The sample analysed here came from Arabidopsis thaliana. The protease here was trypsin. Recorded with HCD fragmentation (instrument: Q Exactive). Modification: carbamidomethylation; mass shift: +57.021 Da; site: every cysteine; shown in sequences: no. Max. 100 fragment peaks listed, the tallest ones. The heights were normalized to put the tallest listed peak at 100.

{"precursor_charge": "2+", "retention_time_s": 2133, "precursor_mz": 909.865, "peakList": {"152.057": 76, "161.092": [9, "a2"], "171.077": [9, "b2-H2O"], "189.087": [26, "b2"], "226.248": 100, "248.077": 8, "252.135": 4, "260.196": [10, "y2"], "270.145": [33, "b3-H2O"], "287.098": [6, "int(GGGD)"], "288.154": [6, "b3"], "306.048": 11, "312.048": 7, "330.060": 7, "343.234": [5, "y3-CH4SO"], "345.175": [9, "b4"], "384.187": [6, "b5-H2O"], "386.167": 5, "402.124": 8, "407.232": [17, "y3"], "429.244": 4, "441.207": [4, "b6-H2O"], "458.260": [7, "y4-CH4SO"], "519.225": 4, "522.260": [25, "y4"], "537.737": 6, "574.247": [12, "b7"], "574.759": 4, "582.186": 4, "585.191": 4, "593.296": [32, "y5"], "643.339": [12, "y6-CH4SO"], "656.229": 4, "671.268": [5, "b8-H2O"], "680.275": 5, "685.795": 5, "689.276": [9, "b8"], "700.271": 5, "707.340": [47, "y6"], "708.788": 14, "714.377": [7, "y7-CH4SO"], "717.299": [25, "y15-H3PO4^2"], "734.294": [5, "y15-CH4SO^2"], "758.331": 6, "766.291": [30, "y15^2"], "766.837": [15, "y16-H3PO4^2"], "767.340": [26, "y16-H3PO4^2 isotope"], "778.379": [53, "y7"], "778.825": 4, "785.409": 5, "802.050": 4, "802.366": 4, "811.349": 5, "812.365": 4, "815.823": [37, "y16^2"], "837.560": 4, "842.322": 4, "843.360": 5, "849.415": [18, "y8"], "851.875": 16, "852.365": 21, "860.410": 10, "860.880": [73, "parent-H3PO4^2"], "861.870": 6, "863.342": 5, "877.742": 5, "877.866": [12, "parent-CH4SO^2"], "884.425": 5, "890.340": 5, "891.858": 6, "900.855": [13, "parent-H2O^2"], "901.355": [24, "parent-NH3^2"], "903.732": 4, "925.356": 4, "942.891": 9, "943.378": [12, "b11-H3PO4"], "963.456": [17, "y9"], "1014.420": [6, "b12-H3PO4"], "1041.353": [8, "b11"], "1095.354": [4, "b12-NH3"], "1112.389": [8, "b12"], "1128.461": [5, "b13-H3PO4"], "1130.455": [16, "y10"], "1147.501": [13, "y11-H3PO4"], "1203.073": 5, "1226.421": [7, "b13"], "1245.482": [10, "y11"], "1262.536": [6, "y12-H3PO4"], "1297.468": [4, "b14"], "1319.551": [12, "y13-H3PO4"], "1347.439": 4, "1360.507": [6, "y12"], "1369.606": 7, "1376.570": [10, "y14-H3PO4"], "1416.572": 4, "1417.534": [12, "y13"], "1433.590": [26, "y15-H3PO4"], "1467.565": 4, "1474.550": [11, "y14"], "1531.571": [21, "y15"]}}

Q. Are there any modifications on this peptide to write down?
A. Yes, as follows: phosphorylation on S9 and oxidation on M16.

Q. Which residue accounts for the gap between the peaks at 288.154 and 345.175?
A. Here the gap is 57.021, a match for glycine (G) with its residue mass of 57.021.

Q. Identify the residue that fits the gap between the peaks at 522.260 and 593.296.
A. Observed 71.036, residue mass 71.037, matched to alanine (A).

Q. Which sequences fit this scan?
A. TSVGGGDDS(+79.97)NAANADM(+15.99)IK, probability 99%

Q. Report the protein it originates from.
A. SAP domain-containing protein (C24_LOCUS20727, A0A5S9Y107), residues 284 to 301 (other genes whose proteins hold it: 3).

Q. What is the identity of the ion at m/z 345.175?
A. The annotation at m/z 345.175 is b4, which stands for the first 4 residues (TSVG), charge 1+.